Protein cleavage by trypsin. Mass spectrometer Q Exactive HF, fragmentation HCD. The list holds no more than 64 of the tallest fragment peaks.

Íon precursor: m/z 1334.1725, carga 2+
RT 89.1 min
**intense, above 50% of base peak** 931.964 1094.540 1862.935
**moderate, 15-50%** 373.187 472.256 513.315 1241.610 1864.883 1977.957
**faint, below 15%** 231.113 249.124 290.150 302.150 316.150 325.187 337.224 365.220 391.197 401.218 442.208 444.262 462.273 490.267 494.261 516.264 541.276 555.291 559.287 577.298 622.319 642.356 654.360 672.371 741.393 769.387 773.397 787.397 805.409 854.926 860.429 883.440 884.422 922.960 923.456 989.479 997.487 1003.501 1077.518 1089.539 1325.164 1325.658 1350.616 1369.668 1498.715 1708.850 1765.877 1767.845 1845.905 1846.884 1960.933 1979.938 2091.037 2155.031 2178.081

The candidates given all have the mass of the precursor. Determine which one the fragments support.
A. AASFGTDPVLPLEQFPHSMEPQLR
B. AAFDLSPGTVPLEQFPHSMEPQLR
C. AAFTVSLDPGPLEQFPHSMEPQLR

Answer: C, AAFTVSLDPGPLEQFPHSMEPQLR.

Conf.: 99%
Labelled peaks: 1862.935 y16+ | 931.964 y16++ | 1094.540 y9+ | 513.315 y4+ | 472.256 b5-H2O+ | 1977.957 y17+ | 1241.610 y10+ | 373.187 b4-H2O+ | 1708.850 y14+ | 1369.668 y11+ | 860.429 y7+ | 391.197 b4+ | 1765.877 y15+ | 2178.081 y19+ | 1498.715 y12+ | 923.456 y16-NH3++ | 1325.658 prec-NH3++ | 642.356 y5+ | 773.397 y6+ | 854.926 y14++ | 805.409 b8+ | 490.267 b5+ | 559.287 b6-H2O+ | 1845.905 y16-NH3+ | 494.261 internal-PGPLE | 622.319 internal-PGPLEQ | 997.487 y8+ | 290.150 b3+ | 922.960 y16-H2O++ | 989.479 y17++ | 577.298 b6+ | 1325.164 prec-H2O++ | 883.440 y15++ | 787.397 b8-H2O+ | 2091.037 y18+ | 462.273 a5+ | 2155.031 b20+ | 1089.539 y19++ | 672.371 b7-H2O+ | 231.113 internal-FT-H2O | 1960.933 y17-NH3+ | 1077.518 y9-NH3+ | 249.124 internal-FT | 365.220 internal-PGPL | 316.150 internal-SLD